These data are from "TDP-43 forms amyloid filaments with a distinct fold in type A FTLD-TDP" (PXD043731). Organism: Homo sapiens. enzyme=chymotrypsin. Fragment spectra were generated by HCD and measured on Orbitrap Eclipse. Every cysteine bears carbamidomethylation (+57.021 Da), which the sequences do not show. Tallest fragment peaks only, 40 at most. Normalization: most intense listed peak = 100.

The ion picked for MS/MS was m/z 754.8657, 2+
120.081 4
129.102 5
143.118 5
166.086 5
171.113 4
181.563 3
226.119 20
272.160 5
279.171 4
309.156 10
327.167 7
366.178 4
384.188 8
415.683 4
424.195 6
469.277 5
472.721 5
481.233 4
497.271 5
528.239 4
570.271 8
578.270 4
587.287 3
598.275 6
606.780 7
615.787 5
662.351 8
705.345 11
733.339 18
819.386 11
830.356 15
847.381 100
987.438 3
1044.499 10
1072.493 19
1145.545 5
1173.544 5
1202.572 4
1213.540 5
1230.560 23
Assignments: 166.086 (y1 +F) | 279.171 (y2 +I) | 662.351 (y6) | 570.271 (b5) | 733.339 (b6 +Y) | 847.381 (b7 +N) | 424.195 (b7++) | 472.721 (b8++ +P) | 1072.493 (b9 +Q) | 1173.544 (b10 +T) | 1230.560 (b11 +G) | 615.787 (b11++) | 830.356 (b7-NH3) | 415.683 (b7-NH3++) | 528.239 (b9-NH3++) | 578.270 (b10-H2O++) | 1213.540 (b11-NH3) | 606.780 (b11-H2O++) | 705.345 (a6) | 819.386 (a7) | 1044.499 (a9) | 1145.545 (a10) | 1202.572 (a11) | 143.118 (internal GI-CO) | 171.113 (internal GI) | 226.119 (internal PQ) | 272.160 (internal TGI) | 309.156 (internal PQT-H2O) | 327.167 (internal PQT) | 384.188 (internal PQTG) | 497.271 (internal PQTGI) | 120.081 (immonium F)
Putative peptide: NGRQNYNPQTGIF
Reliability: firm, 99%
Not ruled out: -
Modifications: none
Molecular formula: C65H97N21O21
Calculated monoisotopic mass: 1507.7168 Da
Bond coverage: 8 of 12
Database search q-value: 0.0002
Protein match: Collagen alpha-1(VIII) chain (COL8A1, P27658)
Position in protein: 641-653
Taxon: Homo sapiens
Neutral mass: 1507.717 Da
Order taken from the database: N1-N5